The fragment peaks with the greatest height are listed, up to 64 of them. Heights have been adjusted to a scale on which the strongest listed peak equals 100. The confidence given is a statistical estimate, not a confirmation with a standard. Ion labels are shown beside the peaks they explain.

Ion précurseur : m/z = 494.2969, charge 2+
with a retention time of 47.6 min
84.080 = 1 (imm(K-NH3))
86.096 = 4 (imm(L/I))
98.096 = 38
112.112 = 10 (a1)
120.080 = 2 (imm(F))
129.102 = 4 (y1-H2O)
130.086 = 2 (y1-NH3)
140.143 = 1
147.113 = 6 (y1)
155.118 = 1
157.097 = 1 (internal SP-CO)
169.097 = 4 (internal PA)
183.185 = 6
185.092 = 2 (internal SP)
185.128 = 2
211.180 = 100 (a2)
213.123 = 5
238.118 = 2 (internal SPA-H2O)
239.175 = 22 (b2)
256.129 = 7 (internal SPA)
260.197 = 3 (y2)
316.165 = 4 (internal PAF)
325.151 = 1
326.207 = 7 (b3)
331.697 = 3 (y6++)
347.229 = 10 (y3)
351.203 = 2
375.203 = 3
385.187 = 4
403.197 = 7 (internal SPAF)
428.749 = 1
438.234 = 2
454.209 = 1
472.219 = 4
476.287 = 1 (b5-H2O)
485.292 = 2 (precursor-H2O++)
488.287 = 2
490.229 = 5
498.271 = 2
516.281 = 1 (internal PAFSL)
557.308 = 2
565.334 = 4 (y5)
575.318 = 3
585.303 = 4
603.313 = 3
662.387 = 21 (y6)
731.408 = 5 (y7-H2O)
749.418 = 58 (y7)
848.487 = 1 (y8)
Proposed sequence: (+26.02)-LVSPAFSLK
Match confidence: 85%
Mods: an acetaldehyde adduct on the N-terminus | Matched intensity: 76% | Cleavages seen: 7 of 8 | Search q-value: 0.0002 | Precursor neutral mass: 986.579 Da

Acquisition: The biological material was derived from Prevotella intermedia ATCC 25611 = DSM 20706. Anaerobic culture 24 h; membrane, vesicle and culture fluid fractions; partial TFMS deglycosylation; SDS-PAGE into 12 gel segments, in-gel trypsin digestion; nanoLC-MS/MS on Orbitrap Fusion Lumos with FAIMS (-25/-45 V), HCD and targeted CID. The digestion used trypsin. Measured on Orbitrap Fusion Lumos.